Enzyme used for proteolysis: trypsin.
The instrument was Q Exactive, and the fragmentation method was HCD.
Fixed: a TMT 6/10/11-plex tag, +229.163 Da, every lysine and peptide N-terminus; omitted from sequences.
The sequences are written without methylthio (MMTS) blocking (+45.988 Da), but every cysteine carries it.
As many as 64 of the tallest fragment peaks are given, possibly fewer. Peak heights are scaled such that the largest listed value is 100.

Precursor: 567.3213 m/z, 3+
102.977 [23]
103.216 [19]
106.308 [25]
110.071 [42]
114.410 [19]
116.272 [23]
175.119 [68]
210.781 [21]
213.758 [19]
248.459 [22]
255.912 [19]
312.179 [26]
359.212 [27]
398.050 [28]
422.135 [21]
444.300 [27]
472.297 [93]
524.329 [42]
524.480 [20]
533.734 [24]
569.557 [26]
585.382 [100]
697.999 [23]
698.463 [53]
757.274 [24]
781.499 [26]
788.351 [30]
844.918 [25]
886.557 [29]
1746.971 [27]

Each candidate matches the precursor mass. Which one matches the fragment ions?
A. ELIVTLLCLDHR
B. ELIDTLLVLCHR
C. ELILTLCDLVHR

It is C, ELILTLCDLVHR.

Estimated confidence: very high, 99%
Fragment ions: 585.382 is b3; 472.297 is b2; 175.119 is y1; 698.463 is b4; 524.329 is y4; 110.071 is H immonium; 788.351 is y6; 444.300 is a2; 359.212 is b1; 781.499 is b5-H2O; 312.179 is y2